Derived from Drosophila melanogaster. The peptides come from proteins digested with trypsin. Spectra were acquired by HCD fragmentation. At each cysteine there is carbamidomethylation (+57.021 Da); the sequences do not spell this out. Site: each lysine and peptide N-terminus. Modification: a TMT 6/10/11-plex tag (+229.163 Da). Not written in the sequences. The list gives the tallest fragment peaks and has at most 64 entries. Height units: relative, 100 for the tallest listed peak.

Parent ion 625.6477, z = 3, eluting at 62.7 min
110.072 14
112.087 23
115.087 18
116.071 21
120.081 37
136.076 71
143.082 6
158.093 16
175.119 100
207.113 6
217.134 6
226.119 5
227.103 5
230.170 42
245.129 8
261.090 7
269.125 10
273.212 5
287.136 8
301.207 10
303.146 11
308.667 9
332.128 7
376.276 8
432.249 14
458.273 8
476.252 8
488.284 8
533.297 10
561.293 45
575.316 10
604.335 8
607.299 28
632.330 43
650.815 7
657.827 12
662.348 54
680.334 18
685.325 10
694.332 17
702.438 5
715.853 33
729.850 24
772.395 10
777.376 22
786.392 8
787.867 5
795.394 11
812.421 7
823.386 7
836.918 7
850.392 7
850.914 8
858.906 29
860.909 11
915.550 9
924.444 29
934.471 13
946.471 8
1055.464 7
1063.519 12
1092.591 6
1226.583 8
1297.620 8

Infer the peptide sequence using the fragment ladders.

Precursor m/z = 625.6477, charge = 3+, neutral mass = 1873.921 Da.

From a start of water plus a proton (19.018), the y ions read from the C-terminal end:
y1 175.119: +156.101 = R
y(n) 488.284: +313.165 = a stretch that the mass alone does not identify
y(n) 575.316: +87.032 = S
y(n) 662.348: +87.032 = S
y(n) 777.376: +115.028 = D
y(n) 924.444: +147.068 = F
Delta (MH+ - last y): 950.48 = a stretch that the mass alone does not identify

From a start of one proton (1.007), the b ions read from the N-terminal end:
b1 301.207: +300.200 = A with the terminal +229.16
b2 432.249: +131.042 = M
b3 561.293: +129.044 = E
b4 632.330: +71.037 = A
b5 795.394: +163.064 = Y

The complement of y 924.444 lies 156.10 from b 795.394: R

The steps fix AMEAYRFDSS[gap 313.165]R, where a mass stands for residues that they leave open.

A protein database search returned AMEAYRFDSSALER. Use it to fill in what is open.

Gap 313.165 -> ALE (313.164)
Its calculated mass is 1873.920 Da, and the precursor gives 1873.921.

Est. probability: 99%
Fragment assignments:
  112.087 Imm-R-NH3
  120.081 Imm-F
  136.076 Imm-Y
  158.093 y1-NH3+
  175.119 y1+
  230.170 cleaved tag
  261.090 int ME
  273.212 a1+
  287.136 y2-NH3+
  301.207 b1+
  332.128 int MEA
  432.249 b2+
  476.252 b6++
  488.284 y4+
  533.297 a3+
  561.293 b3+
  575.316 y5+
  604.335 a4+
  607.299 b8++
  632.330 b4+
  650.815 b9++
  657.827 y11++
  662.348 y6+
  685.325 b10-H2O++
  694.332 b10++
  729.850 b11++
  777.376 y7+
  786.392 b12++
  787.867 y13++
  795.394 b5+
  850.914 b13++
  924.444 y8+
  934.471 b6-NH3+
  1063.519 y9-NH3+
  1226.583 y10-NH3+
  1297.620 y11-NH3+